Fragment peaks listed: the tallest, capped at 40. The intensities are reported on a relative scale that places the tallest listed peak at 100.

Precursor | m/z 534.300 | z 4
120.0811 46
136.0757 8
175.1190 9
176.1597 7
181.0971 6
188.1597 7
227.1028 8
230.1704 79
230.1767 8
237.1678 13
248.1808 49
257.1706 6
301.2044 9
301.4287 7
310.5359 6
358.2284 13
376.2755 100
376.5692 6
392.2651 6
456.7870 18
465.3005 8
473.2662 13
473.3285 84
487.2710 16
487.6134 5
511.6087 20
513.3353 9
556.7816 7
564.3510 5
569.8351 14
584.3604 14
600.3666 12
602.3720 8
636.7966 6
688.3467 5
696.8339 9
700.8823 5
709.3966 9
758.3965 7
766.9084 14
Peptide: [TMT6plex]-GRK[TMT6plex]EPEFDDEPK[TMT6plex]
Match probability: 0.90
PTMs: a TMT 6/10/11-plex tag on the N-terminus, a TMT 6/10/11-plex tag on K3 and a TMT 6/10/11-plex tag on K12
Matched intensity: 69%
From protein: Thyroid hormone receptor-associated protein 3 (Thrap3, Q569Z6)
Location: 437-448
Species: Mus musculus
Precursor neutral mass: 2133.171 Da
Fragment assignments:
| m/z | ion |
|---|---|
| 376.28 | y1 |
| 473.33 | y2 |
| 230.17 | cleaved tag |
| 120.08 | imm(F) |
| 511.61 | b9+++ |
| 456.79 | b4-NH3++ |
| 569.84 | b6-NH3++ |
| 584.36 | y3-H2O |
| 766.91 | b9++ |
| 473.27 | b8+++ |
| 237.17 | y2++ |
| 709.40 | b8++ |
| 602.37 | y3 |
| 227.10 | internal EP |
| 465.30 | b4++ |
| 758.40 | b9-NH3++ |
| 310.54 | b4+++ |
| 392.27 | b3-NH3++ |
| 700.88 | b8-NH3++ |

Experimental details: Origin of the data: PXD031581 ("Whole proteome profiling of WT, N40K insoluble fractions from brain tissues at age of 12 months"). Organism(s): Mus musculus. Digestion was done with trypsin. MS2 spectra: HCD, acquired on Q Exactive HF.